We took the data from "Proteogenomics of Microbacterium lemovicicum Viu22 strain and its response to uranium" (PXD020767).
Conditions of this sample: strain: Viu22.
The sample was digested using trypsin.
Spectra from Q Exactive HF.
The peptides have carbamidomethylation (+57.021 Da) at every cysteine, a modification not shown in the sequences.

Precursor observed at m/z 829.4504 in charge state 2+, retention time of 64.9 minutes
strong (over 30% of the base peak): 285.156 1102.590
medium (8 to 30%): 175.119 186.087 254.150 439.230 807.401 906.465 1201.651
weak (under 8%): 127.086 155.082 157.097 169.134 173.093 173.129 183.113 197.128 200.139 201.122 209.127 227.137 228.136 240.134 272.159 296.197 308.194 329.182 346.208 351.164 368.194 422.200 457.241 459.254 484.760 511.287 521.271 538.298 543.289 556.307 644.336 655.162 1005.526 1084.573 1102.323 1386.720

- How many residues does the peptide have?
  Peptide length = 16 residues.

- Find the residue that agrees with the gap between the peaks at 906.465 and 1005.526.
  Subtraction gives 99.061, which matches the residue mass of valine (V) (99.068).

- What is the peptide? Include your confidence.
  {"ATVGQVPVVYTGPVDR": "99%"}

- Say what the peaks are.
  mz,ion
155.082,b2-H2O
157.097,int(VG)
169.134,int(VP-CO)
173.093,b2
173.129,int(TV-CO)
175.119,y1
183.113,int(TV-H2O)
186.087,int(GQ)
197.128,int(VP)
200.139,int(QV-CO)
201.122,int(TV)
228.136,int(QV)
254.150,b3-H2O
272.159,b3
285.156,int(VGQ)
296.197,int(VPV)
329.182,b4
439.230,b5-H2O
457.241,b5
538.298,b6-H2O
543.289,y5
556.307,b6
644.336,y6
807.401,y7
906.465,y8
1005.526,y9
1084.573,y10-H2O
1102.590,y10
1201.651,y11
1386.720,y13

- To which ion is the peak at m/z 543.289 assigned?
  m/z 543.289 is assigned as y5, that is, the last 5 residues (GPVDR), charge 1+.

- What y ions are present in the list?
  y1, y5, y6, y7, y8, y9, y10, y11 and y13.

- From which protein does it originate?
  UDP-galactopyranose mutase (MTE01_03540, A0A4Y3QHL9, Microbacterium testaceum), residues 228 to 243; it is shared, with other genes numbering 2.